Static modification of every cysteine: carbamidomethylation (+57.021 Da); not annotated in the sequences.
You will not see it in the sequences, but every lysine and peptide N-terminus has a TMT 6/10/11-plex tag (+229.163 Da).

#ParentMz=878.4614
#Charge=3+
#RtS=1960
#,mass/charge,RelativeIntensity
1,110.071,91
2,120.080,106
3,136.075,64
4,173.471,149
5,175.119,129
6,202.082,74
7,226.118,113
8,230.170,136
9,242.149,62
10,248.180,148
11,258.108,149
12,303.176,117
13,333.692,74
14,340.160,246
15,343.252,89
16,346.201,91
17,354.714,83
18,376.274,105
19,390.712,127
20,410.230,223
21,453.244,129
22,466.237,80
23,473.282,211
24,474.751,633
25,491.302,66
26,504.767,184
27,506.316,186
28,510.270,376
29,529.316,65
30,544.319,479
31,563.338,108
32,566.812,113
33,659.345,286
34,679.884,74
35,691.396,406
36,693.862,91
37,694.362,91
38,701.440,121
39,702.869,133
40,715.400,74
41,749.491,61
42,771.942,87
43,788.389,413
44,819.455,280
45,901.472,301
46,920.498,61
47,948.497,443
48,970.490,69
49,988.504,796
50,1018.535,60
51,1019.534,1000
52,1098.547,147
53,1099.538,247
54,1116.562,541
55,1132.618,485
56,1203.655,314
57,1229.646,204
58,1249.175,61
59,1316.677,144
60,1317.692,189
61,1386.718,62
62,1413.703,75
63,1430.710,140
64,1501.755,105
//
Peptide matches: {"LYGQQEALANSLQSLEDAGIQR": 0.99}
Formula: C110[13C]4H186N31[15N]O39 | Theoretical neutral mass: 2632.3659 Da | Mass error: -1.4 ppm | Intensity explained: 68% | Bonds covered: 20 of 21 | Protein match: Mediator of RNA polymerase II transcription subunit 7 (CTHT_0064270, G0SEM4) | Residues the ladder does not order: G19-I20
Peak annotations: 136.075: imm Y | 175.119: y1 | 202.082: int(NS) | 230.170: intact tag | 242.149: int(LQ) | 258.108: int(QE) | 303.176: y2 | 343.252: b1 | 473.282: y4 | 506.316: b2 | 544.319: y5 | 563.338: b3 | 659.345: y6 | 691.396: b4 | 788.389: y7 | 819.455: b5 | 901.472: y8 | 920.498: a6 | 948.497: b6 | 970.490: y9-H2O | 988.504: y9 | 1019.534: b7 | 1098.547: y10-H2O | 1099.538: y10-NH3 | 1116.562: y10 | 1132.618: b8 | 1203.655: b9 | 1229.646: y11 | 1316.677: y12 | 1317.692: b10 | 1386.718: b11-H2O | 1413.703: y13-NH3 | 1430.710: y13 | 1501.755: y14

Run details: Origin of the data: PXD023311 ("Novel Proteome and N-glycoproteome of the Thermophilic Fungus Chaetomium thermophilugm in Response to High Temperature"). The sample is from Thermochaetoides thermophila. Recorded for this sample: strain: CGMCC 3.17990; material: mycelium; medium: CCM medium; time: 3 days growth; temperature: 30, 50 and 55 °C mixed in one TMT set; fraction: 1. The peptides come from proteins digested with trypsin. The fragmentation method was HCD, and the measurements were made on Q Exactive Plus.